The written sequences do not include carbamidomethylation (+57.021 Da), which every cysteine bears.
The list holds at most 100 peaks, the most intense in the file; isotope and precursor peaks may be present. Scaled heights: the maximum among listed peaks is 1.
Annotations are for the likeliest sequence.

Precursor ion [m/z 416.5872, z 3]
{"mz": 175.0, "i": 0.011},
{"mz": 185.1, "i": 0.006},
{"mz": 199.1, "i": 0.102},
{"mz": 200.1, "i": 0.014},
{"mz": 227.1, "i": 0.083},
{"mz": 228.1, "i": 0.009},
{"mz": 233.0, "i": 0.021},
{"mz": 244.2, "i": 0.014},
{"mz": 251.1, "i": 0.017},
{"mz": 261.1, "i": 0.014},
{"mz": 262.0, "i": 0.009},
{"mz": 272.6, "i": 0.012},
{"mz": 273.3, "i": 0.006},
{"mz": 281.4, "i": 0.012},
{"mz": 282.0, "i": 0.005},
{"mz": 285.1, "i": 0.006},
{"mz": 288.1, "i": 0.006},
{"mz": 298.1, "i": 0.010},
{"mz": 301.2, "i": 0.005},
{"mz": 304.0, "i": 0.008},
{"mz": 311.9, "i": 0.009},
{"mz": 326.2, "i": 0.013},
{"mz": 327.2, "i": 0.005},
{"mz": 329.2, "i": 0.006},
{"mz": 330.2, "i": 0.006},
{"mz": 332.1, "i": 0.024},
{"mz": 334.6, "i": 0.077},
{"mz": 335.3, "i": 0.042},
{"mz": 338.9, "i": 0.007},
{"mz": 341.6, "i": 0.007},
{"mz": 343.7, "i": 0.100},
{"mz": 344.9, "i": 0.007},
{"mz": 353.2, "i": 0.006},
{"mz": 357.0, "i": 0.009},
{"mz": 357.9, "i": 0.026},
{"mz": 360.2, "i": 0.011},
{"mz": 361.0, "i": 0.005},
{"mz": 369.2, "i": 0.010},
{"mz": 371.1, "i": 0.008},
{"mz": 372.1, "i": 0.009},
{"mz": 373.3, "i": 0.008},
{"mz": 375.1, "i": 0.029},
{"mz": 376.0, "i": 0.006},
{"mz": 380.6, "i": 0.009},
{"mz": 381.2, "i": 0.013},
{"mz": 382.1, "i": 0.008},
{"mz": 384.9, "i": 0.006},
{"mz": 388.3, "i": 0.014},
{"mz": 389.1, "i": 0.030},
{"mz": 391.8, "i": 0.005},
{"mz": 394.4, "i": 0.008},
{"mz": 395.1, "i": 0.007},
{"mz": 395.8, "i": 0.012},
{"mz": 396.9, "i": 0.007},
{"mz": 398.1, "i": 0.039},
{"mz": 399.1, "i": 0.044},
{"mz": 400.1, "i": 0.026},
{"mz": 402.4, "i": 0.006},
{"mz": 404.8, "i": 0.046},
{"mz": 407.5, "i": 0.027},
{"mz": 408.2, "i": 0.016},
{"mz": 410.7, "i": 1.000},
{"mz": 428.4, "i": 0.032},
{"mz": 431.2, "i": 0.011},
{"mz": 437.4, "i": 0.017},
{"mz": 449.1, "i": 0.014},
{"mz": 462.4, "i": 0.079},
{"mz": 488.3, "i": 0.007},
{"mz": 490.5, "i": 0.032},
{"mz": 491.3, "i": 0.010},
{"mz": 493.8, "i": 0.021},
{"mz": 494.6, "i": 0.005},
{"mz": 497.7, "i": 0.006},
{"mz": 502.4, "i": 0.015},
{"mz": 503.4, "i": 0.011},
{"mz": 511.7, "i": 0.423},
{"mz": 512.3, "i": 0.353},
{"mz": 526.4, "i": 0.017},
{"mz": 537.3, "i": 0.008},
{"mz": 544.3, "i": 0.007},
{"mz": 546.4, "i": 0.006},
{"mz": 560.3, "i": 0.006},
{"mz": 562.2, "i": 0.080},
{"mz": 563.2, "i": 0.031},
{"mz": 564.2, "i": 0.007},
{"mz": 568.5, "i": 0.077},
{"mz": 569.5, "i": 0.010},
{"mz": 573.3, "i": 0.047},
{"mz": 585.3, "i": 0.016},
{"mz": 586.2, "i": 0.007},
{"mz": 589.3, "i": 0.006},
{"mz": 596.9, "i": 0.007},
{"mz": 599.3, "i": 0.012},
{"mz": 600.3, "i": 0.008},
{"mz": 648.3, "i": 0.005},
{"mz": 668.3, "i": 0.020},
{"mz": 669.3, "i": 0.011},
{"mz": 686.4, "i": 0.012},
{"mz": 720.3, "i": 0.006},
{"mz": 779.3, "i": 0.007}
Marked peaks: 375.1 (y3 +LSR); 343.7 (y6++ +PTL); 562.2 (b5); 493.8 (b9++); 410.7 (prec-H2O+++); 376.0 (y3 isotope); 563.2 (b5 isotope)
Interpretation: HLPTLPTLLSR
Confidence: secure, 98%
Runners-up: -
Explained intensity: 35%; Order not shown by the fragments: H1-L5, P6-L8, S10-R11

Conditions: Sample conditions: run type: standard; material: synthetic tryptic peptide pool. The spectra come from Orbitrap Fusion ETD, and fragmentation was by CID. The fragment scans are low resolution (about ±0.5 m/z). The sample consists of synthetic peptides.